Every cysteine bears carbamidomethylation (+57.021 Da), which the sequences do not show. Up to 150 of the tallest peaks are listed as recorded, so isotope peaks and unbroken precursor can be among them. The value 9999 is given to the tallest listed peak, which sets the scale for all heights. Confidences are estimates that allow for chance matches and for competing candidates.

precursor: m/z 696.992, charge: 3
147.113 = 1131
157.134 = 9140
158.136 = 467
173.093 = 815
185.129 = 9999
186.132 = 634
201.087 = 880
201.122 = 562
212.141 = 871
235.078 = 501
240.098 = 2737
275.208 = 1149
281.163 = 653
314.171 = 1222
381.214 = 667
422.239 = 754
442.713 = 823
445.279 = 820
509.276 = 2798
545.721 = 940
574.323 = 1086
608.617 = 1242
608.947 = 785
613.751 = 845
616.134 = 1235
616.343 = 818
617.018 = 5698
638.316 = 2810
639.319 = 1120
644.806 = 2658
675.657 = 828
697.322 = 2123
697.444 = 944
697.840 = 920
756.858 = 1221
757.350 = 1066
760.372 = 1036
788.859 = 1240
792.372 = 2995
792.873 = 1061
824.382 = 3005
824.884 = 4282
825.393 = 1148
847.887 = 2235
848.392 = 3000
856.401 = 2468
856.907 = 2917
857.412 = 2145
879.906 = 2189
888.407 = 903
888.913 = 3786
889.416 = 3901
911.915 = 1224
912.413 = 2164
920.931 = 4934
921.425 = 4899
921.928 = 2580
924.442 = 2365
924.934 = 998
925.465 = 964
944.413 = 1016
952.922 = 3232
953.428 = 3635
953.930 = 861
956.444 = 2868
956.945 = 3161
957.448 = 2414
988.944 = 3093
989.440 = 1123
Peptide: LAEQAERYDEM(+15.99)VESM(+15.99)KK
Posterior probability: 0.99
Chemical formula: C86H141N23O33S2
Share of listed intensity explained: 46%
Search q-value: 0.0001
Precursor neutral mass: 2087.954 Da
What each peak is:
mz,ion
147.113,y1+
275.208,y2+
422.239,y3+
509.276,y4+
638.316,y5+
442.713,y7++
788.859,y12++
824.382,y13++
888.407,y14++
952.922,y15++
185.129,b2+
314.171,b3+
445.279,y4-CH4SO+
574.323,y5-CH4SO+
756.858,y12-CH4SO++
792.372,y13-CH4SO++
856.401,y14-CH4SO++
944.413,y15-NH3++
157.134,a2+
675.657,prec-CH4SO+++
158.136,a2+ 13C
186.132,b2+ 13C
639.319,y5+ 13C
792.873,y13-CH4SO++ 13C
824.884,y13++ 13C
856.907,y14-CH4SO++ 13C
857.412,y14-CH4SO++ 13C2
953.428,y15++ 13C
953.930,y15++ 13C2

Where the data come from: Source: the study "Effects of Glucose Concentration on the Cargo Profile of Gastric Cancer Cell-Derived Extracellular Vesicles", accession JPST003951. Source organism: Mus musculus. Protein cleavage by trypsin. The instrument used was Q Exactive.